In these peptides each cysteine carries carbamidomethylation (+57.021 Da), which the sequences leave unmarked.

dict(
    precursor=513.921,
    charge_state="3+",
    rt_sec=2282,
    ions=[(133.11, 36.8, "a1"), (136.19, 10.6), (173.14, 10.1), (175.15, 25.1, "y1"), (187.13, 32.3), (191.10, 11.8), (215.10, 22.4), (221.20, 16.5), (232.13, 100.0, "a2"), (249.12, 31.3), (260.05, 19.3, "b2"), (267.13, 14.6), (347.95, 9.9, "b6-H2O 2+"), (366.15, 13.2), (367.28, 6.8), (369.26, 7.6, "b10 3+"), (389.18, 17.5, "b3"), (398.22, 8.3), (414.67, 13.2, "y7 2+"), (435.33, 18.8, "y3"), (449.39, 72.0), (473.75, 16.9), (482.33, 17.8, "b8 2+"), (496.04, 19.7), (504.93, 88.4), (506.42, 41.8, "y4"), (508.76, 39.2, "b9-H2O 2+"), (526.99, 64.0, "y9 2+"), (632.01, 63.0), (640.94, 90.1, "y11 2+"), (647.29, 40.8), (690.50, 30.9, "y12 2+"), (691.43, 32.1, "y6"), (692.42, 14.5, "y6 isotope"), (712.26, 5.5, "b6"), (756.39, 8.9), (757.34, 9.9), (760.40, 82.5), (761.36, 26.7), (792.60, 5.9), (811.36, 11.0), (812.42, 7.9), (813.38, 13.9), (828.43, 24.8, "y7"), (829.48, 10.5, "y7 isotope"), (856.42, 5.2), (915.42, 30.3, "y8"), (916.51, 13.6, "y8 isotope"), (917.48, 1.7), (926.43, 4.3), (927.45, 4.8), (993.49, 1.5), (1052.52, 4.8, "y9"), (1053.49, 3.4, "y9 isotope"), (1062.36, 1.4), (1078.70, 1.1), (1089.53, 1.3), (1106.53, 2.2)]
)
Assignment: CVEVHSHNAAFIR - 99%
Theoretical neutral mass: 1538.7412 Da
Precursor neutral mass: 1538.741 Da
Specificity: one end was not made by the enzyme

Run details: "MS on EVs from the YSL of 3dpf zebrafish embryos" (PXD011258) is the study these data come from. The sample derives from Danio rerio. The sample: material: extracellular vesicles. enzyme=trypsin. Recorded with HCD fragmentation (instrument: LTQ Orbitrap). The fragment scans are low resolution (about ±0.5 m/z).